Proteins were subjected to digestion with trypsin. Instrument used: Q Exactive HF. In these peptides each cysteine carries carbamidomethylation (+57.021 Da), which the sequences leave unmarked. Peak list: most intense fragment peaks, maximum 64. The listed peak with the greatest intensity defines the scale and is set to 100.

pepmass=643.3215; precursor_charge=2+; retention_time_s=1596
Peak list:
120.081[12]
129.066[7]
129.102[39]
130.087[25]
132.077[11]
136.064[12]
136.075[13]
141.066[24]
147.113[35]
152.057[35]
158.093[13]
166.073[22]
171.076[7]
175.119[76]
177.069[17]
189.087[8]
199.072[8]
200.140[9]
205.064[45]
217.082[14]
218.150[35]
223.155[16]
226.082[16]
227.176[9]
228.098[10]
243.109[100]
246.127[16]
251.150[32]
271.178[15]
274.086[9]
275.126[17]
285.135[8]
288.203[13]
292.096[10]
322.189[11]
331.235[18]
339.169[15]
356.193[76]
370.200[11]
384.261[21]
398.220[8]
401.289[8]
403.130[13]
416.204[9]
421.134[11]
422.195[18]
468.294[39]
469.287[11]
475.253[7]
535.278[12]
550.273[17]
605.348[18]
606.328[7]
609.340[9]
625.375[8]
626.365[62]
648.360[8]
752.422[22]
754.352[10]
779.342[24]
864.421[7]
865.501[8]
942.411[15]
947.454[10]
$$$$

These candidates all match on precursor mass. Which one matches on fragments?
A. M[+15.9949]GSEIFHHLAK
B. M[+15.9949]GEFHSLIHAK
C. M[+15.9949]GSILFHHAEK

Choice A, M[+15.9949]GSEIFHHLAK.

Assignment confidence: 0.99
Ions assigned: 120.081 (F immonium), 129.102 (y1-H2O+), 130.087 (y1-NH3+), 141.066 (b2-CH4SO+), 147.113 (y1+), 177.069 (a2+), 200.140 (y2-H2O+), 205.064 (b2+), 218.150 (y2+), 228.098 (b3-CH4SO+), 274.086 (b3-H2O+), 292.096 (b3+), 322.189 (int(HLA)), 331.235 (y3+), 398.220 (int(IFH)), 403.130 (b4-H2O+), 421.134 (b4+), 422.195 (int(FHH)), 468.294 (y4+), 535.278 (int(IFHH)), 605.348 (y5+), 752.422 (y6+), 754.352 (b7-CH4SO+), 865.501 (y7+)